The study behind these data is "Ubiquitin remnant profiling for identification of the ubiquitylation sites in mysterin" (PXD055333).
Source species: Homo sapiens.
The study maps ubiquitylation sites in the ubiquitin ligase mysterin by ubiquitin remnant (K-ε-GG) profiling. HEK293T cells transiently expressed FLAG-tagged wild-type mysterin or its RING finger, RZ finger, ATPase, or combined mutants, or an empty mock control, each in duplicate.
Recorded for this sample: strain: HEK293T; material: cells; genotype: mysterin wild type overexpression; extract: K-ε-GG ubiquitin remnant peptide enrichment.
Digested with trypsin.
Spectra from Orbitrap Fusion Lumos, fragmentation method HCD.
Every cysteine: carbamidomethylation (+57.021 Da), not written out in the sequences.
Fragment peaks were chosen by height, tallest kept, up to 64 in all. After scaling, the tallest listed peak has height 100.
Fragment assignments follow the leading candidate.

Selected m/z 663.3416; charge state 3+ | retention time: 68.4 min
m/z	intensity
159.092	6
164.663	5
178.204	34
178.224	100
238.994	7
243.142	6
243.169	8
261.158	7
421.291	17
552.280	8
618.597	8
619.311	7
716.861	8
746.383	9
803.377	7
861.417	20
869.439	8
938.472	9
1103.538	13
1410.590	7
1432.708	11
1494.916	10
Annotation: 261.158 is y2; 746.383 is y6; 861.417 is y7; 1103.538 is y8; 552.280 is y8 2+; 1432.708 is y11; 716.861 is y11 2+; 159.092 is Imm-W
Sequence: LSQNISELK(gg)DGELWNK
Confidence: fairly high
Other possibilities: none
Theoretical neutral mass: 1987.0011 Da
Mass error: +1.0 ppm
Explained intensity: 26%
Bond coverage: 5 of 15
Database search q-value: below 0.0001
Taxon: Homo sapiens
Neutral mass: 1987.003 Da